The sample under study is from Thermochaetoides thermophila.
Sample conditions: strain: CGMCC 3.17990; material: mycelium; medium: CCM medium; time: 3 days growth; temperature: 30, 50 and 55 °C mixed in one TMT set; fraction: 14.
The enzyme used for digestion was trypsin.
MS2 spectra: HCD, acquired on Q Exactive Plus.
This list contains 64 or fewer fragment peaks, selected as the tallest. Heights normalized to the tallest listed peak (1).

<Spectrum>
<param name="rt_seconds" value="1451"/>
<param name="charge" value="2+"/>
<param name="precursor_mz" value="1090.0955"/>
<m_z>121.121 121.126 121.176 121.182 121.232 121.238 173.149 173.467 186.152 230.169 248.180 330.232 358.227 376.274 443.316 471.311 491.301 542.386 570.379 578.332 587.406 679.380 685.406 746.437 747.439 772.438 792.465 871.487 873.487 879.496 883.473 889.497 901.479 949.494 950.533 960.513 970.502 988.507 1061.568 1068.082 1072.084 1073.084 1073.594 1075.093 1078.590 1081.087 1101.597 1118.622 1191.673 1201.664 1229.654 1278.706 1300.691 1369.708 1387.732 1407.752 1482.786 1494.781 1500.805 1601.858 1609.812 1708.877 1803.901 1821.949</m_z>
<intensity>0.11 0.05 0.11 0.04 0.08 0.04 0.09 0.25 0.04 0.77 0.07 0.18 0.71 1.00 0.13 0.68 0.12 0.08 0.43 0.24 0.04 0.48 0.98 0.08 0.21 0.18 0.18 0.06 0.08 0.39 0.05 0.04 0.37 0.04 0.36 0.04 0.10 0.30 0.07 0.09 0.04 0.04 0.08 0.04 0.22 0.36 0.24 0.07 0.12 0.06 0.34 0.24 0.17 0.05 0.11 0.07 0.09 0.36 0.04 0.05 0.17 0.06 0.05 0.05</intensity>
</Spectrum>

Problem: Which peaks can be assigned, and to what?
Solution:
  376.27 y1
  491.30 y2
  578.33 y3
  679.38 y4
  792.47 y5
  879.50 y6
  950.53 y7
  1078.59 y8
  1191.67 y9
  1278.71 y10
  1407.75 y11
  1494.78 y12
  1609.81 y13
  1708.88 y14
  1821.95 y15
  358.23 b1
  471.31 b2
  570.38 b3
  685.41 b4
  772.44 b5
  901.48 b6
  988.51 b7
  1101.60 b8
  1229.65 b9
  1300.69 b10
  1387.73 b11
  1500.81 b12
  1601.86 b13
  1803.90 b15
  1061.57 y8-NH3
  883.47 b6-H2O
  970.50 b7-H2O
  1369.71 b11-H2O
  1482.79 b12-H2O
  330.23 a1
  443.32 a2
  542.39 a3
  873.49 a6
  960.51 a7
  1073.59 a8
  1201.66 a9
  1081.09 prec-H2O^2
  230.17 cleaved tag

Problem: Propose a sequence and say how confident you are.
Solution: [+229.1629]-QLVDSESLQASITSDK[+229.1629]
Match confidence: high
Other contenders: none

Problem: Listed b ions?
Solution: b1, b2, b3, b4, b5, b6, b7, b8, b9, b10, b11, b12, b13 and b15.

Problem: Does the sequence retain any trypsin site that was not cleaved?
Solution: No, none.

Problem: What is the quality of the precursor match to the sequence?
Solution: Theory gives m/z 1090.0965; the error is then -1.0 ppm.

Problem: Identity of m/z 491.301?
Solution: The peak at m/z 491.301 is y2: the last 2 residues (DK), charge 1+.